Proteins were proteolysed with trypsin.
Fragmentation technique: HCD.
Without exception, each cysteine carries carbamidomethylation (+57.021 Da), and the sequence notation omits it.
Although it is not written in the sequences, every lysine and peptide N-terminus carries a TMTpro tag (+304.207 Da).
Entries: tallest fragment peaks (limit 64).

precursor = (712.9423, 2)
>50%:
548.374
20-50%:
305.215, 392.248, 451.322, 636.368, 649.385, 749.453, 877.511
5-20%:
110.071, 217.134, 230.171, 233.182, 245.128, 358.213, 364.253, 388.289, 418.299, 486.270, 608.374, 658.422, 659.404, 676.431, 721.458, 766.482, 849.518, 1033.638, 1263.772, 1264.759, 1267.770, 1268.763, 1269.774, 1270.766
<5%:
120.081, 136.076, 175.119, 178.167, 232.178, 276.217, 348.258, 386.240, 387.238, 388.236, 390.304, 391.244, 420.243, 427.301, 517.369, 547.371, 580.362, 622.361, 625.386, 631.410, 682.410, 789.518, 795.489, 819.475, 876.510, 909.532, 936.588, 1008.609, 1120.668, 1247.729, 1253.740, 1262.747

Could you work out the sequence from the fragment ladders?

A neutral mass of 1423.870 Da follows from the precursor at m/z 712.9423 with charge 2+.

Starting from water plus a proton (19.018), the y series reads from the C-terminus:
y1 451.322: +432.304 = K(+304.21)
y2 548.374: +97.052 = P
y3 676.431: +128.057 = Q
y4 789.518: +113.087 = L/I
y5 936.588: +147.070 = F
y6 1033.638: +97.050 = P
From: last y ion; to: whole peptide (MH+); difference: 391.24 = S with the terminal +304.21

The b ions, taken from the N-terminus, build up from a proton (1.007):
b1 392.248: +391.241 = S with the terminal +304.21
b3 636.368: +244.120 = perhaps F + P, or L/I + M (order unknown)
b4 749.453: +113.085 = L/I
b5 877.511: +128.058 = Q
MH+ less water exceeds the last b ion by 529.36, corresponding to perhaps K(+304.21) + P (order unknown)

So the match is SPFLQPK, and its mass works out to 1423.868 Da. Caveat: nothing in these steps tells L from I.

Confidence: 99%
Ion assignments:
- y1+, 451.322
- y2+, 548.374
- y3+, 676.431
- y4+, 789.518
- y5+, 936.588
- y6+, 1033.638
- b1+, 392.248
- b3+, 636.368
- b4+, 749.453
- b5+, 877.511
- y3-H2O+, 658.422
- y3-NH3+, 659.404
- a1+, 364.253
- a3+, 608.374
- a4+, 721.458
- a5+, 849.518
- PF-CO internal, 217.134
- PF internal, 245.128
- PFL internal, 358.213
- PFLQ internal, 486.270
- immonium F, 120.081
- whole tag, 305.215